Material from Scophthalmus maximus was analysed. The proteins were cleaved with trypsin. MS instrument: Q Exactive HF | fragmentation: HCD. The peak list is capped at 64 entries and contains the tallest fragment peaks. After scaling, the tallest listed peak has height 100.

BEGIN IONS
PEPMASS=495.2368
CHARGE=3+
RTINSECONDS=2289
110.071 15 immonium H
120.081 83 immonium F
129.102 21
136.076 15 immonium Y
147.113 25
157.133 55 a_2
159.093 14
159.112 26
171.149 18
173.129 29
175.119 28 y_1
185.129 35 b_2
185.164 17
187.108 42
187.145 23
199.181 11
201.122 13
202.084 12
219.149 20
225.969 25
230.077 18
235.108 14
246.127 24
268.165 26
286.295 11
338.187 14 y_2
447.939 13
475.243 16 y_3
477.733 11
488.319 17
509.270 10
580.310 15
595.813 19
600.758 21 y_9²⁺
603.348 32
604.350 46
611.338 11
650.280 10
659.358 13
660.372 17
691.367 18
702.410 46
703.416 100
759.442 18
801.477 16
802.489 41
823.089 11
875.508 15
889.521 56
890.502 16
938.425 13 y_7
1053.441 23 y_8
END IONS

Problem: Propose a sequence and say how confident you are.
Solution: ALVFDSNFDHYR
Est. probability: 99%
Other candidates: none close

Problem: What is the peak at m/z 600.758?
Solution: The peak at m/z 600.758 comes from y_9²⁺, that is, the last 9 residues (FDSNFDHYR), charge 2+.

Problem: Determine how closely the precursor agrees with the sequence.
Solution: Calc. m/z 495.2370, error -0.4 ppm.

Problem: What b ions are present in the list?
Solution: b2.

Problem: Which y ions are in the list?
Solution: y1, y2, y3, y7, y8 and y9.